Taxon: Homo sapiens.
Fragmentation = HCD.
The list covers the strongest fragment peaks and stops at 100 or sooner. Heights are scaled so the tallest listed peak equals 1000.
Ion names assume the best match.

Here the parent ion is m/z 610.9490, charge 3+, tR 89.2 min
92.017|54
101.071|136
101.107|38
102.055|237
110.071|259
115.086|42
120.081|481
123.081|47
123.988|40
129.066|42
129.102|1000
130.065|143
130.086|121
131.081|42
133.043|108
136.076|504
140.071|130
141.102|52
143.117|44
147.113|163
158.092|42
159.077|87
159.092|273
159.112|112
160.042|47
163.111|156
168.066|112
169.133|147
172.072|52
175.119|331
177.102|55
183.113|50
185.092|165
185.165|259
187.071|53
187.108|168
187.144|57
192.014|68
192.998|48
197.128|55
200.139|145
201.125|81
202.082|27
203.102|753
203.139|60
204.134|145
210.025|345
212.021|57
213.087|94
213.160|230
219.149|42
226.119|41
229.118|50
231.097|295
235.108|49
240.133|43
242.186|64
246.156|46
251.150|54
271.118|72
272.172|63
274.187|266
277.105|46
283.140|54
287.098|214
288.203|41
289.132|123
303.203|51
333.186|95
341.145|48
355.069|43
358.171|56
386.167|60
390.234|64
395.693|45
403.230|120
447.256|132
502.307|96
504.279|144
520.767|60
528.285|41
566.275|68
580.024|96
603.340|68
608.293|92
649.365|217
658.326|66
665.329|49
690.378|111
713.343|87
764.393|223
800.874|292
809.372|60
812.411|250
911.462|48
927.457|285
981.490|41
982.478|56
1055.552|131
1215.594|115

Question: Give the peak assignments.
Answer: y1 at 175.119; y2 at 274.187; y3 at 403.230; y5 at 649.365; y6 at 764.393; y7 at 927.457; y8 at 1055.552; y8(2+) at 528.285; y9(2+) at 608.293; y13(2+) at 800.874; b2 at 231.097; y1-NH3 at 158.092; b2-H2O at 213.087; a2 at 203.102; internal GND at 287.098; internal GNDV at 386.167; Imm-K at 101.107; Imm-E at 102.055; Imm-F at 120.081; Imm-C(cam) at 133.043; Imm-Y at 136.076

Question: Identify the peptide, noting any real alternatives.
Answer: TEGNDVC(cam)KYDFVEVR, 99%

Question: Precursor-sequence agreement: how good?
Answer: m/z (calc) = 610.9491; error = -0.1 ppm.

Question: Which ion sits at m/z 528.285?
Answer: Peak m/z 528.285 -> y8(2+): the last 8 residues (KYDFVEVR), charge 2+.